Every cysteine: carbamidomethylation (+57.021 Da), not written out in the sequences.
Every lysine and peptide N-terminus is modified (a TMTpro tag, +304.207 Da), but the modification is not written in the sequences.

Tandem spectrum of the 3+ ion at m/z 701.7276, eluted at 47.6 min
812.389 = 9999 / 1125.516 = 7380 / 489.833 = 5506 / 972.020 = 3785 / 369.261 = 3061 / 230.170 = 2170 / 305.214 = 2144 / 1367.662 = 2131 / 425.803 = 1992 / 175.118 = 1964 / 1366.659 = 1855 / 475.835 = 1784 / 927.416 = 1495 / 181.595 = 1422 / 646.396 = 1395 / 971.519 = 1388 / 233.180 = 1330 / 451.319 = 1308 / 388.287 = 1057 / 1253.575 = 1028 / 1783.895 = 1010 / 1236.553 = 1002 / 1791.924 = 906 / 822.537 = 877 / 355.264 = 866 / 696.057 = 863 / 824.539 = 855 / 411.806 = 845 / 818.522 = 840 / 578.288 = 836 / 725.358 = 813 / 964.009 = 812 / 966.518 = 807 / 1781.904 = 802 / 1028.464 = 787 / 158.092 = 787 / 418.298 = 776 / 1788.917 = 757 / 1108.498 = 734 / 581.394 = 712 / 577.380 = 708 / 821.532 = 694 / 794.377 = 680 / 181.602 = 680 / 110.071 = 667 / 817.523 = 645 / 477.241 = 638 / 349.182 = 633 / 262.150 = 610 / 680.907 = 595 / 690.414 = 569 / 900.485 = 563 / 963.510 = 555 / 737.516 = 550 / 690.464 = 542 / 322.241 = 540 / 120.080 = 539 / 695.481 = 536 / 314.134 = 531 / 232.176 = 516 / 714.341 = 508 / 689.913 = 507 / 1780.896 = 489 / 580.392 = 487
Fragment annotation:
175.118,y1 +R
262.150,y2 +S
349.182,y3 +S
477.241,y4 +Q
578.288,y5 +T
725.358,y6 +F
812.389,y7 +S
927.416,y8 +D
1028.464,y9 +T
1125.516,y10 +P
1253.575,y11 +Q
1366.659,y12 +L
737.516,b1 +K
369.261,b1^2+
425.803,b2^2+ +L
489.833,b3^2+ +Q
646.396,b6^2+ +PTD
689.913,b7^2+ +S
158.092,y1-NH3
794.377,y7-H2O
1108.498,y10-NH3
1236.553,y11-NH3
680.907,b7-H2O^2+
696.057,prec-NH3^3+
314.134,internal-PTD
120.080,Imm-F
305.214,cleaved tag
690.414,b7^2+ M+1
1367.662,y12 M+1
Likeliest peptide: KLQPTDSFTQSSR - 99%
Chemical formula: C79[13C]14H153N21[15N]4O29
Calculated monoisotopic mass: 2102.1617 Da
Mass error: -0.4 ppm
Matched intensity: 61%
Bond coverage: 12 of 12
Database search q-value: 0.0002
Protein: Phenazine biosynthesis-like domain-containing protein 1 (Pbld1, Q9DCG6)
Position in protein: 52-64
Protein's organism: Mus musculus
Neutral mass: 2102.161 Da
Residues the ladder does not order: none

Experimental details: The biological material was derived from Mus musculus. Recorded for this sample: material: liver; mixed channels: liver from 8 mouse strains (129S1/SvImJ, A/J, C57BL/6J, CAST/EiJ, NOD/ShiLtJ, NZO/HlLtJ, PWK/PhJ, WSB/EiJ). Cleaved with trypsin. Instrument: Orbitrap Eclipse; fragmentation: HCD.